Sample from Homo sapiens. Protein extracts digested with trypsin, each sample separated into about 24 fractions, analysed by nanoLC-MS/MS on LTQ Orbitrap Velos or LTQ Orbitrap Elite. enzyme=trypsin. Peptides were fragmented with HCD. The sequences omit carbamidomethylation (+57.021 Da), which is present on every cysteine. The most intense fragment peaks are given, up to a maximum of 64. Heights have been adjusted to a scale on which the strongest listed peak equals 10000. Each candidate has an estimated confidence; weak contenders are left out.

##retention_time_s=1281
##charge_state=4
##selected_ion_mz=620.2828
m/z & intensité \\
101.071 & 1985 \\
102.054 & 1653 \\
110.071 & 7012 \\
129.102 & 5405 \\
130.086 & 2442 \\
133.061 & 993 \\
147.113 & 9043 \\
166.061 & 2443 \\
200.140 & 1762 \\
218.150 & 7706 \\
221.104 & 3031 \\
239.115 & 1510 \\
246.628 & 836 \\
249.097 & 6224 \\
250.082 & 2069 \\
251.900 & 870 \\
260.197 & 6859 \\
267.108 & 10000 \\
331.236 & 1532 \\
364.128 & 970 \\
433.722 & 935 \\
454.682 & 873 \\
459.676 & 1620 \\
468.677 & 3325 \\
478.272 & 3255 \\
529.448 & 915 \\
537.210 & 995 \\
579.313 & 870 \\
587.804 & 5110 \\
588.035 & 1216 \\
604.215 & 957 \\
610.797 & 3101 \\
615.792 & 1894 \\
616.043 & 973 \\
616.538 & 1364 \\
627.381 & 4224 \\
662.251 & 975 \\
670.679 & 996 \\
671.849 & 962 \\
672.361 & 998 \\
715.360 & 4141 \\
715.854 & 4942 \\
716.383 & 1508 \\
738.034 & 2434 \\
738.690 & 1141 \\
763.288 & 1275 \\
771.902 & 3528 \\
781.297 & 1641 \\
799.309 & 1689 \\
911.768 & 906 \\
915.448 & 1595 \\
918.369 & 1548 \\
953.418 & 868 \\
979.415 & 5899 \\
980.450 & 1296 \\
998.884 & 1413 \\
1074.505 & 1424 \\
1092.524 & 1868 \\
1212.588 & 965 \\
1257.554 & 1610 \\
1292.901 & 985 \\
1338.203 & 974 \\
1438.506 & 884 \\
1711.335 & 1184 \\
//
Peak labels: {"y1": 147.113, "y2": 218.150, "y3": 331.236, "y6": 627.381, "y9²⁺": 478.272, "y13²⁺": 671.849, "y14²⁺": 715.360, "y15²⁺": 771.902, "b2": 267.108, "b9²⁺": 468.677, "y1-H2O": 129.102, "y1-NH3": 130.086, "y2-H2O": 200.140, "b2-H2O": 249.097, "b3-H2O": 364.128, "b9-H2O²⁺": 459.676, "a1": 102.054, "a2": 239.115, "parent-H2O⁴⁺": 615.792, "Imm-Q": 101.071, "Imm-H": 110.071, "parent-H2O⁴⁺+i": 616.043}
Proposed peptide: EHDSGEGSHISGQSN(deam)GRDPQALAK
P(correct): 0.85
Runners-up: EHDSGEGSHISGQ(deam)SNGRDPQALAK (confidence 0.05)
PTMs: deamidation on N15
Formula: C99H156N34O41
Precursor error: -5.9 ppm
Intensity explained: 52%
Bonds covered: 9 of 23
Species: Homo sapiens
Measured neutral mass: 2477.102 Da
Order taken from the database: E1-H2, D3-H9, G12-N15, G16-D18, P19-A21